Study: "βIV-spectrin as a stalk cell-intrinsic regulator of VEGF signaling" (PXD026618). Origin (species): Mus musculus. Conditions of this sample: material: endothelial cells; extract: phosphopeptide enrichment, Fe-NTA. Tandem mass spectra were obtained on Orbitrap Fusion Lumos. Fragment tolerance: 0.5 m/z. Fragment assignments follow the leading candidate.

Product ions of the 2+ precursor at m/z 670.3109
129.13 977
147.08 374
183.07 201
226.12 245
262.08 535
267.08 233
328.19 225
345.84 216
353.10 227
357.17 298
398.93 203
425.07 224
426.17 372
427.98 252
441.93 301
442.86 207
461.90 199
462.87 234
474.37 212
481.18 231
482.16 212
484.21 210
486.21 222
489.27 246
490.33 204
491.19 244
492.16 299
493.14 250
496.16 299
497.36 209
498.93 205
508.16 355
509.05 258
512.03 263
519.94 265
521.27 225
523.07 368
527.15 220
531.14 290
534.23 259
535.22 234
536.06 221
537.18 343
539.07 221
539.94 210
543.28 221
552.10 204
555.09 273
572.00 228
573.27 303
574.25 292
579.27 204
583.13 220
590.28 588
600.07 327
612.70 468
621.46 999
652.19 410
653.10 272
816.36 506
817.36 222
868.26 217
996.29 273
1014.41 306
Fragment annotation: y1 147.08 | y2 262.08 | y4 489.27 | y5 590.28 | y7 816.36 | y8++ 492.16 | b3 357.17 | y1-H2O 129.13 | y5-NH3 573.27 | y9-H3PO4 1014.41 | b4-H3PO4 426.17 | a4 496.16 | precursor-H3PO4++ 621.46 | y7 isotope 817.36
Top candidate: KVES(ph)PETNIDK
Estimated confidence: 99%
PTMs: phosphorylation on S4
Monoisotopic mass: 1338.6068 Da
Cleavages seen: 6 of 10
Protein: Zinc finger CCCH domain-containing protein 11A (Zc3h11a, Q6NZF1)
Protein positions: 309-319